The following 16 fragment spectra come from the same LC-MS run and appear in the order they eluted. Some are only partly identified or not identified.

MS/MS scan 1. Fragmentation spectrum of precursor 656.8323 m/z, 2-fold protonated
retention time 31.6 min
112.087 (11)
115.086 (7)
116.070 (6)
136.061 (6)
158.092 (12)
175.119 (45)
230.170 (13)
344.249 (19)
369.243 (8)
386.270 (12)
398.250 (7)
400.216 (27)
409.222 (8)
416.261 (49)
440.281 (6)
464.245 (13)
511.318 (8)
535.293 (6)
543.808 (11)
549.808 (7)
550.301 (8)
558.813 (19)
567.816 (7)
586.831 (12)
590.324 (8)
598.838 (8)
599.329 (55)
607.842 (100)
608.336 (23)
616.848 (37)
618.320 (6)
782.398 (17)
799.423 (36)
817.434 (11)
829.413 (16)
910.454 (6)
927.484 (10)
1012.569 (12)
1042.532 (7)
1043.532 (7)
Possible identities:
1) (tmt)-RAAS(ph)SDQLR, 0.90
2) (tmt)-RAASS(ph)DQLR, 0.10
The peaks do not settle the modification site.
Fragment assignments, taking the likeliest candidate: y1 +R = 175.119, y3 +QL = 416.261, y5 +SD = 618.320, b1 +(tmt)-R = 386.270, y1-NH3 = 158.092, y3-H2O = 398.250, y8-H3PO4 = 829.413, b2-NH3 = 440.281, b3-NH3 = 511.318, b6-H3PO4 = 799.423, b6-H3PO4++ = 400.216, b7-H3PO4 = 927.484, b7-H3PO4++ = 464.245, precursor-H3PO4++ = 607.842, imm(R-NH3) = 112.087, intact tag = 230.170

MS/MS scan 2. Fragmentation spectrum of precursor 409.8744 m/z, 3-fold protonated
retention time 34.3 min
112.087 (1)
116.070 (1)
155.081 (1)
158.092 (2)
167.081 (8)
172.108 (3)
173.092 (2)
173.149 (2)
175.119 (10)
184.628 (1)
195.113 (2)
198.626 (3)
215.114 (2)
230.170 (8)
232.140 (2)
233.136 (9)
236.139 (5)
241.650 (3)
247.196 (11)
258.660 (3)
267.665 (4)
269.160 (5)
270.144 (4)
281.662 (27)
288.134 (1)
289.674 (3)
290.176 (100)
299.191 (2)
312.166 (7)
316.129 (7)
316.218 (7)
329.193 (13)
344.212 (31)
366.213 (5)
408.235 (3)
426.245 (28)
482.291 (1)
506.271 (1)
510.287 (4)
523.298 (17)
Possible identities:
1) (tmt)-NPS(ph)PPPPGR, 0.99
Fragment assignments: y1 +R = 175.119, y2 +G = 232.140, y3 +P = 329.193, y4 +P = 426.245, y5 +P = 523.298, b1 +(tmt)-N = 344.212, y1-NH3 = 158.092, y2-NH3 = 215.114, y3-NH3 = 312.166, y4-H2O = 408.235, y5-NH3 = 506.271, b3-H3PO4 = 510.287, a1 = 316.218, imm(R-NH3) = 112.087, intact tag = 230.170

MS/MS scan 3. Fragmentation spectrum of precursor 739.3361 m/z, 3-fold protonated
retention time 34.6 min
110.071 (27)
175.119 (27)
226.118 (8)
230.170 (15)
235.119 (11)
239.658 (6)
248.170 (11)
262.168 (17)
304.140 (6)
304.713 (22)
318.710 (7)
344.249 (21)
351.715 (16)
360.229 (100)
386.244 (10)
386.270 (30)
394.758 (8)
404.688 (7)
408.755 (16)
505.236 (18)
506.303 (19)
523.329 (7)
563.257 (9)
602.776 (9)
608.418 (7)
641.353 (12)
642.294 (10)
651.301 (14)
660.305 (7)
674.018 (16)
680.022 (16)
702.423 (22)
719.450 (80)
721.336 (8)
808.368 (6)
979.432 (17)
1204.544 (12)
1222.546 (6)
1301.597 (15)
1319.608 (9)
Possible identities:
1) (tmt)-RHLT(ph)PPQGNS(ph)PHSNER, 0.99
Fragment assignments: y1 +R = 175.119, y4 +SNE = 505.236, y5 +H = 642.294, b1 +(tmt)-R = 386.270, b2 +H = 523.329, b2++ = 262.168, b3++ +L = 318.710, y6-H2O = 721.336, y7-H3PO4 = 808.368, y7-H3PO4++ = 404.688, y9-H3PO4 = 979.432, y11-H3PO4 = 1204.544, y11-H3PO4++ = 602.776, y12-H3PO4 = 1301.597, y12-H3PO4++ = 651.301, b2-NH3 = 506.303, b4-H3PO4 = 719.450, b4-H3PO4++ = 360.229, b5-H3PO4++ = 408.755, a3 = 608.418, internal PQ = 226.118, internal PH = 235.119, imm(H) = 110.071, intact tag = 230.170

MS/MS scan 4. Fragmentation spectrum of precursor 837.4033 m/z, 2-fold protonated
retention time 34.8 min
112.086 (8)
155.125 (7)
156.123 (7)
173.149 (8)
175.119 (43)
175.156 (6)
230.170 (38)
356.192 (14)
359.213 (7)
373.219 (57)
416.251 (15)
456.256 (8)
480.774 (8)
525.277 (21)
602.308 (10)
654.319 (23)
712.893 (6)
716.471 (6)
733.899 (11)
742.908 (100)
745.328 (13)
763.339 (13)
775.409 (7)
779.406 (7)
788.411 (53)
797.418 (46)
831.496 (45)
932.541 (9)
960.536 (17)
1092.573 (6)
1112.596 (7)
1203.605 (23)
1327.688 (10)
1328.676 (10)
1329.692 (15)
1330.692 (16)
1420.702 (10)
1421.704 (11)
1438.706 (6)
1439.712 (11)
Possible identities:
1) (tmt)-EK(tmt)DEC(cam)T(ph)PTR, 0.99
Fragment assignments: y1 +R = 175.119, y3 +PT = 373.219, b1 +(tmt)-E = 359.213, b2 +K(tmt) = 716.471, b3 +D = 831.496, b4 +E = 960.536, b4++ = 480.774, y3-NH3 = 356.192, y4-H3PO4 = 456.256, y6-H3PO4 = 745.328, b6-H3PO4 = 1203.605, b6-H3PO4++ = 602.308, a4 = 932.541, precursor-H3PO4++ = 788.411, imm(R-NH3) = 112.086, intact tag = 230.170

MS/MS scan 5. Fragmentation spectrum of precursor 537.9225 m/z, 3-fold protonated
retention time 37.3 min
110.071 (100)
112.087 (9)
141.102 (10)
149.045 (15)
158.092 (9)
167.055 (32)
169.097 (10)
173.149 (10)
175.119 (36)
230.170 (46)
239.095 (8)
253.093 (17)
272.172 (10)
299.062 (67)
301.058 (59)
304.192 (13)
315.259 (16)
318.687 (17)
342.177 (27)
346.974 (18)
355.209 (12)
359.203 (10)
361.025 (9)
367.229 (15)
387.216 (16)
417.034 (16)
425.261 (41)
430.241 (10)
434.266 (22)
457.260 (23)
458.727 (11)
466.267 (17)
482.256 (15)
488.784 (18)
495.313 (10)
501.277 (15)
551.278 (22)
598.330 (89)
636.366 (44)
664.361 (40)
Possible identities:
1) (tmt)-HDS(ph)LHDPAAPSR, 0.99
Fragment assignments: y1 +R = 175.119, y3 +PS = 359.203, y4 +A = 430.241, y5 +A = 501.277, y6 +P = 598.330, b1 +(tmt)-H = 367.229, b2 +D = 482.256, y1-NH3 = 158.092, y3-NH3 = 342.177, b3-H3PO4 = 551.278, b4-H3PO4 = 664.361, b6-H3PO4++ = 458.727, internal PA-CO = 141.102, internal PA = 169.097, internal HD = 253.093, imm(H) = 110.071, imm(R-NH3) = 112.087, intact tag = 230.170

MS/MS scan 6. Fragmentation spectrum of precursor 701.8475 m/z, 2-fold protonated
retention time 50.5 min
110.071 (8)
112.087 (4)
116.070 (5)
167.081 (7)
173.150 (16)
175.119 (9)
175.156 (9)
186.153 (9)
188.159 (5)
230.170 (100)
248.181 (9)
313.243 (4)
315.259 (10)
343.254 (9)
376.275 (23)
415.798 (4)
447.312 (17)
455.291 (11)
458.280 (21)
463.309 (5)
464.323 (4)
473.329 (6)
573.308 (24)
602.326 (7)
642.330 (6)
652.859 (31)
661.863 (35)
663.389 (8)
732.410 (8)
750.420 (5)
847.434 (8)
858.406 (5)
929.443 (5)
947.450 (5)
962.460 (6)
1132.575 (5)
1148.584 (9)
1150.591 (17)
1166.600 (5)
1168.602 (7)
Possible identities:
1) (tmt)-LDDS(ph)SEAK(tmt), 0.95
Fragment assignments: y1 +K(tmt) = 376.275, y2 +A = 447.312, y4 +SE = 663.389, b1 +(tmt)-L = 343.254, b2 +D = 458.280, b3 +D = 573.308, y5-H3PO4 = 732.410, y6-H3PO4 = 847.434, y7-H3PO4 = 962.460, b4-H3PO4 = 642.330, b6-H3PO4 = 858.406, b7-H3PO4 = 929.443, a1 = 315.259, precursor-H3PO4++ = 652.859, intact tag = 230.170

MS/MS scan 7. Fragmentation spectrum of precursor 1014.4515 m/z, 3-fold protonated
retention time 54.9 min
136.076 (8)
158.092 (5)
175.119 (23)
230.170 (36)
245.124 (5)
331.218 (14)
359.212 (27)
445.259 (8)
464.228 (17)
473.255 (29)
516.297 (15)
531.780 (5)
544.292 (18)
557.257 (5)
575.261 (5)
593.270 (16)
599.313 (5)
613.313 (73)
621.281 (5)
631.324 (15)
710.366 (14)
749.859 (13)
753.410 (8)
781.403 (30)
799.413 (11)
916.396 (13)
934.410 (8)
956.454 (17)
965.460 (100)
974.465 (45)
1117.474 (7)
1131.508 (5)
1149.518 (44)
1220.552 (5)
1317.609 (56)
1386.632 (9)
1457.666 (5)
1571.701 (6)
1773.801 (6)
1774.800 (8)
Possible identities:
1) (tmt)-RGPNYTSGYGTNSELS(ph)NPSETESER, 0.60
2) (tmt)-RGPNYTSGYGTNSELSNPS(ph)ETESER, 0.20
3) (tmt)-RGPNYTSGYGTNS(ph)ELSNPSETESER, 0.05
4) anything else, 0.15
The peaks do not settle the modification site.
Fragment assignments, taking the likeliest candidate: y1 +R = 175.119, y5 = 621.281, y8 +PSE = 934.410, b8++ = 531.780, b9++ +Y = 613.313, y1-NH3 = 158.092, y8-H2O = 916.396, y10-H3PO4 = 1117.474, imm(Y) = 136.076, intact tag = 230.170

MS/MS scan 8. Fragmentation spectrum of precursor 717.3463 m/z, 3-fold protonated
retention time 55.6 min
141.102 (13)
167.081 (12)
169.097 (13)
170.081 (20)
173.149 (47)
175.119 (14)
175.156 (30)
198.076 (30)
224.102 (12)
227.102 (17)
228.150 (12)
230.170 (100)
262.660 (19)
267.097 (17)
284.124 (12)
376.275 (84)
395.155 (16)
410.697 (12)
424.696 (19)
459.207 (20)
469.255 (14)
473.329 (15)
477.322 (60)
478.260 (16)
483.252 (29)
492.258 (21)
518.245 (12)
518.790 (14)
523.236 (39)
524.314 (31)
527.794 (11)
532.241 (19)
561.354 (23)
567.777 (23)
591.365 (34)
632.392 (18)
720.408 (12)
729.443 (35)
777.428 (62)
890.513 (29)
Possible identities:
1) (tmt)-S(ph)RS(ph)PESQVIGENTK(tmt), 0.90
Fragment assignments: y1 +K(tmt) = 376.275, y2 +T = 477.322, y3 +N = 591.365, y4 +E = 720.408, y5 +G = 777.428, y6 +I = 890.513, b2-H3PO4++ = 228.150, b5-H3PO4++ = 424.696, b7-H3PO4++ = 532.241, intact tag = 230.170

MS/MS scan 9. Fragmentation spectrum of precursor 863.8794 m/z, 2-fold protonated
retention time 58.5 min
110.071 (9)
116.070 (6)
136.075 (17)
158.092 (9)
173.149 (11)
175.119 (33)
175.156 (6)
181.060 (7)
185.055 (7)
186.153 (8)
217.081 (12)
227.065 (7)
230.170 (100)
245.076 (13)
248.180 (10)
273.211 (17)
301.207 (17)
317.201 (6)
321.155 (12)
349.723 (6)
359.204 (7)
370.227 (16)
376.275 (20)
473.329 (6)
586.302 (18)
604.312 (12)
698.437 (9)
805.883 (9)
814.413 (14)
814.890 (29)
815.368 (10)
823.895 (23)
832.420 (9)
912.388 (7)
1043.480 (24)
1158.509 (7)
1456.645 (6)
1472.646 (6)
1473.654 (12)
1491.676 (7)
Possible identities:
1) (tmt)-AS(ph)TDVEMTSSAYR, 0.90
2) (tmt)-AST(ph)DVEMTSSAYR, 0.10
The peaks do not settle the modification site.
Fragment assignments, taking the likeliest candidate: y1 +R = 175.119, y7 = 815.368, y9 +VE = 1043.480, y10 +D = 1158.509, b1 +(tmt)-A = 301.207, b6 = 912.388, y1-NH3 = 158.092, y2-NH3 = 321.155, b2-H3PO4 = 370.227, b4-H3PO4 = 586.302, b6-H3PO4 = 814.413, a1 = 273.211, precursor-H3PO4++ = 814.890, internal TD = 217.081, imm(Y) = 136.075, intact tag = 230.170

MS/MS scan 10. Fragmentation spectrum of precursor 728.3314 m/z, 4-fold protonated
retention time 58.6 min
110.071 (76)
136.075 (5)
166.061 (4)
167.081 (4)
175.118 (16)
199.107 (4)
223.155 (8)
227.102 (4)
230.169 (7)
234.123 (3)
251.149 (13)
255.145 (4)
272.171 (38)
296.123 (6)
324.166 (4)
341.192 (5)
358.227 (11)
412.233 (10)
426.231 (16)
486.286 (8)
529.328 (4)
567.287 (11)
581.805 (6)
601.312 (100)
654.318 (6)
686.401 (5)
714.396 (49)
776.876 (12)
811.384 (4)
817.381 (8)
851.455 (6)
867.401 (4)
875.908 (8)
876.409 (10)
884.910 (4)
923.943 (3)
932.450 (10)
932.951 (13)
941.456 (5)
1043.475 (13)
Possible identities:
1) (tmt)-QQDLHLES(ph)PQRQPEYSPES(ph)PR, 0.98
Fragment assignments: y1 +R = 175.118, y2 +P = 272.171, b1 +(tmt)-Q = 358.227, b2 +Q = 486.286, b3 +D = 601.312, b4 +L = 714.396, b5 +H = 851.455, b5++ = 426.231, y2-NH3 = 255.145, y3-H3PO4 = 341.192, y5-H3PO4 = 567.287, y6-H3PO4 = 654.318, y7-H3PO4 = 817.381, y9-H3PO4 = 1043.475, y13-H3PO4++ = 776.876, b8-H3PO4++ = 581.805, a4 = 686.401, internal PE-CO = 199.107, internal LH-CO = 223.155, internal PE = 227.102, internal LH = 251.149, imm(H) = 110.071, imm(Y) = 136.075, intact tag = 230.169

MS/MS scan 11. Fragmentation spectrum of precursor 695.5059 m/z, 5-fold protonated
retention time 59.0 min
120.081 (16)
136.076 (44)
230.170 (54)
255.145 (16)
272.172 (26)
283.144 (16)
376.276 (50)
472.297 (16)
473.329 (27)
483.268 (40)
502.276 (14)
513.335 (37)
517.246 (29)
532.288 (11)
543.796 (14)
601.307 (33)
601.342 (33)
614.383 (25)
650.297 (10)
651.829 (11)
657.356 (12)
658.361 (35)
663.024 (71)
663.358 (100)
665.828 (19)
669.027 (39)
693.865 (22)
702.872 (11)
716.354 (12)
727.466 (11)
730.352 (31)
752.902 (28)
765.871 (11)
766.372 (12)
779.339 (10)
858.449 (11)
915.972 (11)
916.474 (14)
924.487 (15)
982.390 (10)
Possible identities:
1) (tmt)-DGDEK(tmt)T(ph)DEEAEGPYS(ph)DNEM(ox)LTHK(tmt), 0.55
2) (tmt)-DGDEK(tmt)T(ph)DEEAEGPY(ph)SDNEM(ox)LTHK(tmt), 0.45
The peaks do not settle the modification site.
Fragment assignments, taking the likeliest candidate: y1 +K(tmt) = 376.276, y2 +H = 513.335, y3 +T = 614.383, y4 +L = 727.466, b3 +(tmt)-DGD = 517.246, b5++ +EK(tmt) = 502.276, b7++ +T(ph)D = 650.297, b9++ +EE = 779.339, b6-H3PO4++ = 543.796, b7-H3PO4++ = 601.307, b8-H3PO4++ = 665.828, b9-H3PO4++ = 730.352, b10-H3PO4++ = 765.871, imm(Y) = 136.076, intact tag = 230.170, b10-H3PO4++ iso1 = 766.372

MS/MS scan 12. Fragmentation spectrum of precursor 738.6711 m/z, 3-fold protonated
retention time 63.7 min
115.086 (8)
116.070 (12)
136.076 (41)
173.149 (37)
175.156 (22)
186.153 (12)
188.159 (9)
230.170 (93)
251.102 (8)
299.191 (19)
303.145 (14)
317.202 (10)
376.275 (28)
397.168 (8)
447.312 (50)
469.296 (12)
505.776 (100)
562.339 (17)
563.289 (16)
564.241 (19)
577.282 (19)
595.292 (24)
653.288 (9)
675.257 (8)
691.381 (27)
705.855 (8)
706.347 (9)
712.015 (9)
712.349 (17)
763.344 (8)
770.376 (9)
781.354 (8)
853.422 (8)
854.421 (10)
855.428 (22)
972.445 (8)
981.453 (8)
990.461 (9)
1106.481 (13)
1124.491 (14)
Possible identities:
1) (tmt)-S(ph)YDEGLDDYREDAK(tmt), 0.99
Fragment assignments: y1 +K(tmt) = 376.275, y2 +A = 447.312, y3 +D = 562.339, y4 +E = 691.381, y6++ +YR = 505.776, y7++ +D = 563.289, y10++ +GLD = 705.855, y11++ +E = 770.376, b1 +(tmt)-S(ph) = 397.168, b3 +YD = 675.257, b3-H3PO4 = 577.282, b5-H3PO4 = 763.344, b8-H3PO4 = 1106.481, internal DYRE = 564.241, imm(Y) = 136.076, intact tag = 230.170

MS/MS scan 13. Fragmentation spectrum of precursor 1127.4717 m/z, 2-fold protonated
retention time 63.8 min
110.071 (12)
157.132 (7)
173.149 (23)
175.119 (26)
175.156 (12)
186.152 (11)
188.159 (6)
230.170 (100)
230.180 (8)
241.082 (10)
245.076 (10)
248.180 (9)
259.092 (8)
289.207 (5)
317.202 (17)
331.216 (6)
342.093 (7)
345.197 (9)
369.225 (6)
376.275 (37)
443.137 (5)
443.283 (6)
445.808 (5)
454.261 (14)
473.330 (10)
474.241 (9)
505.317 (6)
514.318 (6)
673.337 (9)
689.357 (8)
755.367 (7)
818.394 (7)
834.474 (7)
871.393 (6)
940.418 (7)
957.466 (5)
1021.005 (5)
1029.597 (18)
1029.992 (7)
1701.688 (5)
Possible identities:
1) (tmt)-SHWDDS(ph)TS(ph)DSELEK(tmt), 0.40
2) (tmt)-SHWDDS(ph)T(ph)SDSELEK(tmt), 0.25
3) (tmt)-SHWDDST(ph)S(ph)DSELEK(tmt), 0.20
The peaks do not settle the modification site.
Fragment assignments, taking the likeliest candidate: y1 +K(tmt) = 376.275, y2 +E = 505.317, y5 +SEL = 834.474, b1 +(tmt)-S = 317.202, b2 +H = 454.261, b4 +WD = 755.367, a1 = 289.207, imm(H) = 110.071, intact tag = 230.170

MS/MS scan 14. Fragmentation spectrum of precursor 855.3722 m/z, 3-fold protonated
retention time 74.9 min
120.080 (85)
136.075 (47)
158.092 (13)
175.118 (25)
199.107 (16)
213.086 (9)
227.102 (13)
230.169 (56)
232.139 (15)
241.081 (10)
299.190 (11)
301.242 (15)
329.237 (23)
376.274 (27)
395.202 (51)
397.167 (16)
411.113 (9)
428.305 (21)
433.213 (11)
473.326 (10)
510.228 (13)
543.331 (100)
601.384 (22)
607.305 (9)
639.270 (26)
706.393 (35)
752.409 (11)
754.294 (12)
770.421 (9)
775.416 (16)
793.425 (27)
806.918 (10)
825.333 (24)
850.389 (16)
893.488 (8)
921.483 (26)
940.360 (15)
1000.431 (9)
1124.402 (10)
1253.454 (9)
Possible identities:
1) (tmt)-S(ph)PLQDPFPEEDYSSTEGSGGR, 0.90
Fragment assignments: y1 +R = 175.118, y2 +G = 232.139, y5 +GSG = 433.213, y10 = 1000.431, b1 +(tmt)-S(ph) = 397.167, b3 +PL = 607.305, b5 +QD = 850.389, y1-NH3 = 158.092, b5-H3PO4 = 752.409, imm(F) = 120.080, imm(Y) = 136.075, intact tag = 230.169

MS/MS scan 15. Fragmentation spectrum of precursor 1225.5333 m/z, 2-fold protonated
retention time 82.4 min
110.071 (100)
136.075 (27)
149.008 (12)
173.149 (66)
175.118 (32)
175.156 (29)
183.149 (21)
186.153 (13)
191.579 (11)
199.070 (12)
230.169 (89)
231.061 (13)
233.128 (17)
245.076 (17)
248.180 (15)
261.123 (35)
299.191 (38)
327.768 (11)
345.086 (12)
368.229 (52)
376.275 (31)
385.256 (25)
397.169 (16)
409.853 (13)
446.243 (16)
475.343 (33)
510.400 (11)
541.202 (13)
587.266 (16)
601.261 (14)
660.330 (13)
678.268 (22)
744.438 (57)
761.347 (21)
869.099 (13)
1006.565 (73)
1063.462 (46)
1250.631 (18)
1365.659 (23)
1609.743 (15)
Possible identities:
1) (tmt)-S(ph)EAEDEDDEDYVPYVPLR, 0.90
Fragment assignments: y1 +R = 175.118, y3 +PL = 385.256, y6 +PYV = 744.438, y8 +YV = 1006.565, y10 +ED = 1250.631, y11 +D = 1365.659, y13 +ED = 1609.743, b1 +(tmt)-S(ph) = 397.169, y3-NH3 = 368.229, imm(Y) = 136.075, intact tag = 230.169

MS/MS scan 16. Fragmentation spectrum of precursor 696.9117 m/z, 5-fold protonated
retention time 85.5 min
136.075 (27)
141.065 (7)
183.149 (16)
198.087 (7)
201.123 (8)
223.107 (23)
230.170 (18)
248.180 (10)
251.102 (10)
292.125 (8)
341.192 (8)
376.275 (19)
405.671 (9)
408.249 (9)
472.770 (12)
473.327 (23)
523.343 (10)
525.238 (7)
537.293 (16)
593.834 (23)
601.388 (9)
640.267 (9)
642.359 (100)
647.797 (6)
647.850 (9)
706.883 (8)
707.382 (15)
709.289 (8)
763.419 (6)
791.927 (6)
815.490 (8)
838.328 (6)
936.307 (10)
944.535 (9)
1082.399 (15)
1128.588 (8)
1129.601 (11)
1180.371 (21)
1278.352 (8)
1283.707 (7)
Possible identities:
1) (ac)-AARDS(ph)DS(ph)EEDLVSYGTGLEPLEEGERPK(tmt), 0.98
Fragment assignments: y1 +K(tmt) = 376.275, y2 +P = 473.327, y5 +GER = 815.490, y5++ = 408.249, y6 +E = 944.535, y6++ = 472.770, y7++ +E = 537.293, y8++ +L = 593.834, y9 +P = 1283.707, y9++ = 642.359, y10++ +E = 706.883, y11++ +L = 763.419, y12++ +G = 791.927, b3 +(ac)-AAR = 341.192, b10 = 1278.352, b5-H3PO4 = 525.238, b6-H3PO4 = 640.267, b8-H3PO4 = 936.307, b10-H3PO4 = 1180.371, internal SY-CO = 223.107, internal SY = 251.102, imm(Y) = 136.075, intact tag = 230.170

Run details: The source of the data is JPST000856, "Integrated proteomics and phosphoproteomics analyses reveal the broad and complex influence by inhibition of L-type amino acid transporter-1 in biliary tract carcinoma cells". The material is from Homo sapiens. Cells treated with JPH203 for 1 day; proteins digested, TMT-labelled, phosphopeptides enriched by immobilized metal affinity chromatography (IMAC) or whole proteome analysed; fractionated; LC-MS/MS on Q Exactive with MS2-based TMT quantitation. Sample conditions: strain: KKU-055; material: biliary tract cancer cells; extract: IMAC phosphopeptide enrichment. The sample was digested using trypsin. Acquired on Q Exactive.